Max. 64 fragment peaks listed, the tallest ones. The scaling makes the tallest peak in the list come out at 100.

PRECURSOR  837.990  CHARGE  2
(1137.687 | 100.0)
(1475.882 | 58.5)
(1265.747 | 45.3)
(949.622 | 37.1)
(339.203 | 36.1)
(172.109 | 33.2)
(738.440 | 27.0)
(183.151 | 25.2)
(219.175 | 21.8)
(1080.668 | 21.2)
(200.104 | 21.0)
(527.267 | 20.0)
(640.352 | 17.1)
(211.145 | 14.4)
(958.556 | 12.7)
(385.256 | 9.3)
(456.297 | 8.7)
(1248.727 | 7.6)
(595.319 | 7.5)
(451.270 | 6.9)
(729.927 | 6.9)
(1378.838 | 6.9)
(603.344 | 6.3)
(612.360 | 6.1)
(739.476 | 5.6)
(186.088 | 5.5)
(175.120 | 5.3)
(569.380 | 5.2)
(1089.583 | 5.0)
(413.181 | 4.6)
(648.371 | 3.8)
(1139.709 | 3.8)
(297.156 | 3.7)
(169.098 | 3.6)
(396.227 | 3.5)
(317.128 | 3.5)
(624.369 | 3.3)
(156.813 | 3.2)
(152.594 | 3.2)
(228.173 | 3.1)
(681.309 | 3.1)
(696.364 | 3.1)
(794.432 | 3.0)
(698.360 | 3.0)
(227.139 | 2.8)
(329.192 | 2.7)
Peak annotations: 175.12 = y1 | 385.26 = y3 | 456.30 = y4 | 569.38 = y5 | 739.48 = y7 | 949.62 = y9 | 1080.67 = y10 | 1137.69 = y11 | 1265.75 = y12 | 1378.84 = y13 | 1475.88 = y14 | 738.44 = y14^2 | 200.10 = b2 | 297.16 = b3 | 595.32 = b6 | 1248.73 = y12-NH3 | 729.93 = y14-NH3^2 | 1089.58 = b11-NH3 | 172.11 = a2 | 169.10 = internal AP | 183.15 = internal PL-CO | 186.09 = internal QG | 211.15 = internal PL | 317.13 = internal QGM | 339.20 = internal PLQ | 396.23 = internal PLQG | 527.27 = internal PLQGM | 640.35 = internal PLQGML
Proposed peptides:
1. (+57.02)-AAPLQGMLPGLLAPLR 65%
Observed mass: 1673.965 Da

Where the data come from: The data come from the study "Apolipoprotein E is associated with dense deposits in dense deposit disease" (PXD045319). The biological source of the sample is Homo sapiens. Recorded for this sample: material: laser-microdissected glomeruli (FFPE kidney biopsy); clinical group: dense deposit disease. The protease here was trypsin.